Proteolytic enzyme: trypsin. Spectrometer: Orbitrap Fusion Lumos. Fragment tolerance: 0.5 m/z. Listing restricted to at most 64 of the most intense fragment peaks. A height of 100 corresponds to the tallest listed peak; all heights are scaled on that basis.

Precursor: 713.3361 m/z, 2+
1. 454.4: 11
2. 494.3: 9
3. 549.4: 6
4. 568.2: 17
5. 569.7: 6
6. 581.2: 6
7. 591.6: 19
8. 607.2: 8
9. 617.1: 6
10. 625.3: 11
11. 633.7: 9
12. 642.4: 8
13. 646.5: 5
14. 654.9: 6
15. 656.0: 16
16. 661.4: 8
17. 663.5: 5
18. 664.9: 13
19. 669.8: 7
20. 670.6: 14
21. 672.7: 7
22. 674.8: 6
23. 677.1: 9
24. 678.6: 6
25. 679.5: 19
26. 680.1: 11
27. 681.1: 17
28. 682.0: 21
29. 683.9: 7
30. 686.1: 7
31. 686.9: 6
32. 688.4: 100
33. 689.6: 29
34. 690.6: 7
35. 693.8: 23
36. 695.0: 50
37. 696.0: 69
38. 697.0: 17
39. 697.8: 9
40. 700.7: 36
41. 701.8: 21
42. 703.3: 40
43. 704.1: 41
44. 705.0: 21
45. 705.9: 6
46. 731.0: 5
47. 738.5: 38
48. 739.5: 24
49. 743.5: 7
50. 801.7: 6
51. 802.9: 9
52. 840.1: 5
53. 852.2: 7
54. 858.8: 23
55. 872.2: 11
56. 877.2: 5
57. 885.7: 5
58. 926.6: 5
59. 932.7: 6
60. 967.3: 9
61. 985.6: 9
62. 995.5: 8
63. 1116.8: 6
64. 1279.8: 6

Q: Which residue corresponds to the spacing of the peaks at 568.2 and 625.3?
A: Measured gap 57.1 versus residue mass 57.0: a match to glycine (G).

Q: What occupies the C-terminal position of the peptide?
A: Lysine, symbol K.

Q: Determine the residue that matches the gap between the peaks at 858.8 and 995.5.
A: The match is histidine (H): gap 136.7, residue mass 137.1.

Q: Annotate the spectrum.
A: {"y4": 494.3, "y6": 688.4, "y7": 801.7, "y8": 858.8, "y9": 995.5, "y12^2": 656.0, "b5": 568.2, "b6": 625.3, "b7": 738.5, "b12": 1279.8, "b6-H2O": 607.2, "y5 or y11^2": 591.6, "p-H2O^2": 704.1, "y6 iso1": 689.6, "b7 iso1": 739.5}

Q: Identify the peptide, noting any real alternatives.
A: DEADHGLPPPSYK (99%)

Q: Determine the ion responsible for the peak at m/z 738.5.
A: m/z 738.5, ion b7, the first 7 residues (DEADHGL), charge 1+.

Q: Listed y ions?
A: y4, y6, y7, y8, y9 and y12.

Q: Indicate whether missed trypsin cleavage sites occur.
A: No.